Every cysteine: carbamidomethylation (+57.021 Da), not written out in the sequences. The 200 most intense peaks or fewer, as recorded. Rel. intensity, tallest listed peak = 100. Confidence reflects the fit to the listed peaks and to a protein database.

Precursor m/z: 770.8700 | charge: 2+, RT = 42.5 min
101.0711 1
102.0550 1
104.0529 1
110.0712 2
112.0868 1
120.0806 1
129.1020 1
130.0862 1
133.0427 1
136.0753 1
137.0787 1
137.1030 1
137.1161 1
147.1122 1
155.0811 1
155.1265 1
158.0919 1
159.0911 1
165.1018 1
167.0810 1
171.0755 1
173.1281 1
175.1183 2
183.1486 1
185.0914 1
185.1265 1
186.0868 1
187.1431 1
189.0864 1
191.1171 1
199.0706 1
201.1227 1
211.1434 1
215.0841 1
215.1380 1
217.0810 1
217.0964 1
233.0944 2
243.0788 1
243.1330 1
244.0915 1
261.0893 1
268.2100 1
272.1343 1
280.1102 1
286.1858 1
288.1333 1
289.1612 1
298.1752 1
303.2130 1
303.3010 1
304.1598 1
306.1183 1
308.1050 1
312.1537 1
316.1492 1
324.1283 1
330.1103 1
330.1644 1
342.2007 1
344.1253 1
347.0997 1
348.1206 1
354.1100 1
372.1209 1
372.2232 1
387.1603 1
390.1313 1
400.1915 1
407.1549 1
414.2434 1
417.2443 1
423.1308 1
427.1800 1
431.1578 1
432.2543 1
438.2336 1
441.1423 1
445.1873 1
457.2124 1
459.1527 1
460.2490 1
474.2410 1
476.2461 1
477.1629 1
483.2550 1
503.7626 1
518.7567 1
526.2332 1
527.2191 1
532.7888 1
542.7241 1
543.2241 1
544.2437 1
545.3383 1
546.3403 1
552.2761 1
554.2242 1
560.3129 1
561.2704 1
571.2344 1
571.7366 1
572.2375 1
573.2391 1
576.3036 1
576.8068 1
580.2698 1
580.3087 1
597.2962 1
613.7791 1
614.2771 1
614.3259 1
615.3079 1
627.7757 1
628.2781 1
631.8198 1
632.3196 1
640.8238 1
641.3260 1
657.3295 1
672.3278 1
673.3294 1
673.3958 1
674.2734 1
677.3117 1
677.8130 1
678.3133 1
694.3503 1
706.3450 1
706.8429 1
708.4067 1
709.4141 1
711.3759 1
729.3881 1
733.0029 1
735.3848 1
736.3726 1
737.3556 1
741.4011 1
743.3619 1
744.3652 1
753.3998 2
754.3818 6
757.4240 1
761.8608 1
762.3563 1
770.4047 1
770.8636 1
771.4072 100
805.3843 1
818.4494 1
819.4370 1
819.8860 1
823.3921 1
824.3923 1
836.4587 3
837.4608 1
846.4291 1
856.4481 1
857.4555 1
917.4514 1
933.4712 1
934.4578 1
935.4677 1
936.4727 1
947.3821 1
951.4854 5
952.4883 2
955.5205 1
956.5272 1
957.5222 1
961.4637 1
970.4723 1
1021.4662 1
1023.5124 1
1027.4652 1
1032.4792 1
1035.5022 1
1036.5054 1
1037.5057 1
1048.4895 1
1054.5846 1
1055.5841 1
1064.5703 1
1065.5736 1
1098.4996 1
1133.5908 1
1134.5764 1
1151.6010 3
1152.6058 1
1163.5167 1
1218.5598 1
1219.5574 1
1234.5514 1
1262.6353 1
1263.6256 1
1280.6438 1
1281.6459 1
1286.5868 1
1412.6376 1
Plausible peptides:
  EMESIDQYIERK (0.99)
Matched intensity: 25% | Bond coverage: 11 of 11
Explained peaks:
101.0711	imm. Q
102.0550	a1
104.0529	imm. M
112.0868	imm. R-NH3
129.1020	y1-H2O
130.0862	y1-NH3
136.0753	imm. Y
137.0787	imm. Y iso1
147.1122	y1
173.1281	internal SI-CO
189.0864	internal ES-CO
199.0706	internal ES-H2O
201.1227	internal SI
215.1380	internal IE-CO
217.0810	internal ES
233.0944	a2
243.0788	b2-H2O
243.1330	internal IE
244.0915	internal DQ
261.0893	b2
286.1858	y2-NH3
303.2130	y2
312.1537	internal ESI-H2O
316.1492	internal SID
330.1103	internal MES-H2O
330.1644	internal ESI
348.1206	internal MES
372.1209	b3-H2O
390.1313	b3
407.1549	internal DQY
414.2434	y3-H2O
432.2543	y3
459.1527	b4-H2O
476.2461	y7²⁺
477.1629	b4
532.7888	y8²⁺
545.3383	y4
546.3403	y4 iso1
576.3036	y9²⁺
576.8068	y9²⁺ iso1
631.8198	y10-H2O²⁺
632.3196	y10-H2O²⁺ iso1
640.8238	y10²⁺
641.3260	y10²⁺ iso1
706.3450	y11²⁺
706.8429	y11²⁺ iso1
708.4067	y5
709.4141	y5 iso1
761.8608	p-H2O²⁺
762.3563	p-H2O²⁺ iso1
770.8636	p²⁺
818.4494	y6-H2O
819.4370	y6-NH3
836.4587	y6
837.4608	y6 iso1
933.4712	y7-H2O
934.4578	y7-NH3
935.4677	y7-NH3 iso1
951.4854	y7
952.4883	y7 iso1
1064.5703	y8
1065.5736	y8 iso1
1133.5908	y9-H2O
1134.5764	y9-NH3
1151.6010	y9
1152.6058	y9 iso1
1262.6353	y10-H2O
1280.6438	y10
1281.6459	y10 iso1

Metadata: Sample from Homo sapiens. Recorded for this sample: strain: HEK293; material: cells; extract: total proteome; method: SILAC labelling; fraction: 11. Digested with trypsin. The data were collected using HCD fragmentation.